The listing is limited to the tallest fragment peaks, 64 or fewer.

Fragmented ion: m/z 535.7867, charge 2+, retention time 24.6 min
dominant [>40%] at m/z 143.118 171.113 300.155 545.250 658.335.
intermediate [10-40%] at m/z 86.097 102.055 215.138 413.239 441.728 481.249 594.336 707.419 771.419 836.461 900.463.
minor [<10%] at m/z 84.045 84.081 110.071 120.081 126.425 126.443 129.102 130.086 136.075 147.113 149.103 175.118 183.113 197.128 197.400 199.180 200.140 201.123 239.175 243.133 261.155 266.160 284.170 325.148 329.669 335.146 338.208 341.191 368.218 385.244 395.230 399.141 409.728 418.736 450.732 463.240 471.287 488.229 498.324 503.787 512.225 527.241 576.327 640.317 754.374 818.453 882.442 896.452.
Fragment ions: 147.11 [y1 +K], 284.17 [y2 +H], 341.19 [y3 +G], 488.23 [y4 +M[+15.9949]], 545.25 [y5 +G], 658.34 [y6 +L], 329.67 [y6²⁺], 771.42 [y7 +L], 900.46 [y8 +E], 450.73 [y8²⁺], 171.11 [b2 +GI], 300.16 [b3 +E], 413.24 [b4 +L], 129.10 [y1-H2O], 130.09 [y1-NH3], 266.16 [y2-H2O], 481.25 [y5-CH4SO], 594.34 [y6-CH4SO], 707.42 [y7-CH4SO], 836.46 [y8-CH4SO], 882.44 [y8-H2O], 418.74 [y8-CH4SO²⁺], 441.73 [y8-H2O²⁺], 395.23 [b4-H2O], 143.12 [a2], 385.24 [a4], 503.79 [parent-CH4SO²⁺], 215.14 [internal-IE-CO], 243.13 [internal-IE], 399.14 [internal-GM[+15.9949]GH], 84.05 [immonium E-H2O], 84.08 [immonium K-NH3], 86.10 [immonium L/I], 102.06 [immonium E], 110.07 [immonium H]
ID: GIELLGM[+15.9949]GHK
ID confidence: firm
Alternatives: n/a
Molecular formula: C46H79N13O14S | Matched intensity: 88% | Cleavages seen: 8 of 9 | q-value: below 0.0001 | Source protein: Rieske domain-containing protein (SMACR_07575, A0A8S8ZZE5) | Organism: Sordaria macrospora | Precursor neutral mass: 1069.559 Da | Residues whose order the peaks leave open: G1-I2

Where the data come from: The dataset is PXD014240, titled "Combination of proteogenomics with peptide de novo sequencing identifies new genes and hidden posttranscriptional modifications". The biological material was derived from Sordaria macrospora. The sample: strain: R19027 (wild type); genotype: wild type; genome: PRJNA391581; material: mycelium; time: 7 days; medium: BMM liquid medium; method: trypsin digestion, pH 8. Cleaved with trypsin.